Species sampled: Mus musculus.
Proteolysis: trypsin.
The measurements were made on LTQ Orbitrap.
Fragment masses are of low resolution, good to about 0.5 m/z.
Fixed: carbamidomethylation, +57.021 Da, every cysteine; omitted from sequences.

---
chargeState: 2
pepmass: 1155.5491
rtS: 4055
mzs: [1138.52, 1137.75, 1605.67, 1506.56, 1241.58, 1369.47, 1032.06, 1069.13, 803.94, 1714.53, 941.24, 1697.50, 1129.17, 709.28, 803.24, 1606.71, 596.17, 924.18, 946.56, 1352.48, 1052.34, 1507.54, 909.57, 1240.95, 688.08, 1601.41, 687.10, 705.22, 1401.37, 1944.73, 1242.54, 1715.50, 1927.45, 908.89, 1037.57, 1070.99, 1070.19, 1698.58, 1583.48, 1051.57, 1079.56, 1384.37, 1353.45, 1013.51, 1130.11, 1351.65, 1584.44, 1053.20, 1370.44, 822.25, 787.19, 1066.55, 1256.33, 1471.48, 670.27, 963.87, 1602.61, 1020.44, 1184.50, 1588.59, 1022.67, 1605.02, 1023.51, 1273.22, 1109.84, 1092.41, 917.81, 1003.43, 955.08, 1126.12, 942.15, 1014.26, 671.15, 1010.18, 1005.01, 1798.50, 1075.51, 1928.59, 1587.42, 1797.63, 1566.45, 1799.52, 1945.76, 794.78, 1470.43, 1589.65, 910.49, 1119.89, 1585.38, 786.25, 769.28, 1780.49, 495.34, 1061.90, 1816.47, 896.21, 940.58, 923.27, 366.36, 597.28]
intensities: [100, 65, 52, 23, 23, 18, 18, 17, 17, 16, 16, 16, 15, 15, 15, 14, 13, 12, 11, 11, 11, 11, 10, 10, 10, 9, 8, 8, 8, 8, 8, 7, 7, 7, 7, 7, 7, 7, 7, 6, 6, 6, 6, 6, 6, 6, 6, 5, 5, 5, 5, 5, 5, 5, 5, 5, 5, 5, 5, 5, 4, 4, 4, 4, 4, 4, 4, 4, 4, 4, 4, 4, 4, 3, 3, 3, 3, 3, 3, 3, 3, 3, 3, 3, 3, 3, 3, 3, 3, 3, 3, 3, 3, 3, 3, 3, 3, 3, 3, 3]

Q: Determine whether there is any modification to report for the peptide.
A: Yes, this peptide carries a heavy SILAC label on K22.

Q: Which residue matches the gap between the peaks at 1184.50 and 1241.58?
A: For a gap of 57.08, the match is glycine (G), with residue mass 57.02.

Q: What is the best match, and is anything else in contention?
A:
1. CSGNGGGDVHQGFQSLLTEVNK[+6.0201] (99%)

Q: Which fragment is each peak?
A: y5 at 596.17 | y5 13C at 597.28 | b8-H2O at 687.10 | b8-NH3 at 688.08 | b8 at 705.22 | y6 at 709.28 | b9-H2O at 786.25 | b9-NH3 at 787.19 | y14++ at 803.24 | b9 at 803.94 | y7 at 822.25 | y8 at 909.57 | y8 13C at 910.49 | y17++ at 917.81 | b10-H2O at 923.27 | b10-NH3 at 924.18 | b10 at 941.24 | b10 13C at 942.15 | y18++ at 946.56 | y19++ at 1003.43 | y9-NH3 at 1020.44 | y20++ at 1032.06 | y9 at 1037.57 | b11-NH3 at 1052.34 | b11-NH3 13C at 1053.20 | b11 at 1069.13 | b11 13C at 1070.19 | y21++ at 1075.51 | b12 at 1126.12 | y10 at 1184.50 | y11 at 1241.58 | y11 13C at 1242.54 | b13-NH3 at 1256.33 | b13 at 1273.22 | y12-H2O at 1351.65 | y12-NH3 at 1352.48 | y12-NH3 13C at 1353.45 | y12 at 1369.47 | y12 13C at 1370.44 | b14-NH3 at 1384.37 | b14 at 1401.37 | b15-H2O at 1470.43 | b15-NH3 at 1471.48 | y13 at 1506.56 | y13 13C at 1507.54 | b16-H2O at 1583.48 | y14-NH3 at 1588.59 | y14-NH3 13C at 1589.65 | b16 at 1601.41 | y14 at 1605.67 | y14 13C at 1606.71 | b17-NH3 at 1697.50 | b17-NH3 13C at 1698.58 | b17 at 1714.53 | b17 13C at 1715.50 | b18-H2O at 1797.63 | b19 at 1944.73 | b19 13C at 1945.76

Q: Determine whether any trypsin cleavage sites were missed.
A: No, none.

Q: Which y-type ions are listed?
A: y5, y6, y7, y8, y9, y10, y11, y12, y13, y14, y17, y18, y19, y20 and y21.

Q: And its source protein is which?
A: Serpin B6 (Serpinb6, Q60854), residues 62 to 83 (other genes whose proteins hold it: 1).